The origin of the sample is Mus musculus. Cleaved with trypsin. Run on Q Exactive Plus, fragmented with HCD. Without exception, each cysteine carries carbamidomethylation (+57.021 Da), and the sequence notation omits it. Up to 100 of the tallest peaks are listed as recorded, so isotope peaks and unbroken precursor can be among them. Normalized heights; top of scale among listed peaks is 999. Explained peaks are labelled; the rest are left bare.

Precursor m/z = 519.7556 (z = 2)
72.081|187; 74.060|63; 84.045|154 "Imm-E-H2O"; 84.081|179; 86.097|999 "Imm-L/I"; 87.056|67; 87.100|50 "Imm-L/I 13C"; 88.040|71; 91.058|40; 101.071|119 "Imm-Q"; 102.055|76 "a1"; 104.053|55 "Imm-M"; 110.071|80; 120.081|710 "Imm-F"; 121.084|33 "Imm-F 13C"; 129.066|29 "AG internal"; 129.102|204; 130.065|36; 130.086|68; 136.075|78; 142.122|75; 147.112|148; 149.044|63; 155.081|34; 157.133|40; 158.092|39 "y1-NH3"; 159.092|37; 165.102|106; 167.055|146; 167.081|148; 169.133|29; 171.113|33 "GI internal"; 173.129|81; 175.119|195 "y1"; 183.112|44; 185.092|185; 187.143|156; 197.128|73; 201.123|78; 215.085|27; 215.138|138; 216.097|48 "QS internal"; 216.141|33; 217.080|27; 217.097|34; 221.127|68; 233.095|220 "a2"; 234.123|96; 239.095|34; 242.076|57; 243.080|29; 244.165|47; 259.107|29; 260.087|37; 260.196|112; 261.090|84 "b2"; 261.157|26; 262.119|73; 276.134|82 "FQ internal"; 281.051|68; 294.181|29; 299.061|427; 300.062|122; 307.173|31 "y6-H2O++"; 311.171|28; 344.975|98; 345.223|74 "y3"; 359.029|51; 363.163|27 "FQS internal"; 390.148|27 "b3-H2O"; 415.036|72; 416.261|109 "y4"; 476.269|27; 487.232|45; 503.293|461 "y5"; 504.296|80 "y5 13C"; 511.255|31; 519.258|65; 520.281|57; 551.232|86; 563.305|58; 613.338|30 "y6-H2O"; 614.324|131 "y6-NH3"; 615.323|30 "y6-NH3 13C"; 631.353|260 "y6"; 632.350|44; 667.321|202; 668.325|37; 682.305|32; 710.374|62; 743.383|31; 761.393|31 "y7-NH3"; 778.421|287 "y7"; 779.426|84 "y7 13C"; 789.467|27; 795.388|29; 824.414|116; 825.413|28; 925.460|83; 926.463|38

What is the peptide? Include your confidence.
EMFQSAGIR
How sure: very high
Could also be: nothing close

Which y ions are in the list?
y1, y3, y4, y5, y6 and y7.

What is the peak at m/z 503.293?
At m/z 503.293 the ion is y5, which denotes the last 5 residues (SAGIR), charge 1+.

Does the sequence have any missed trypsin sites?
It has none.

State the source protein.
CCA tRNA nucleotidyltransferase 1, mitochondrial (Trnt1, Q8K1J6), residues 91 to 99.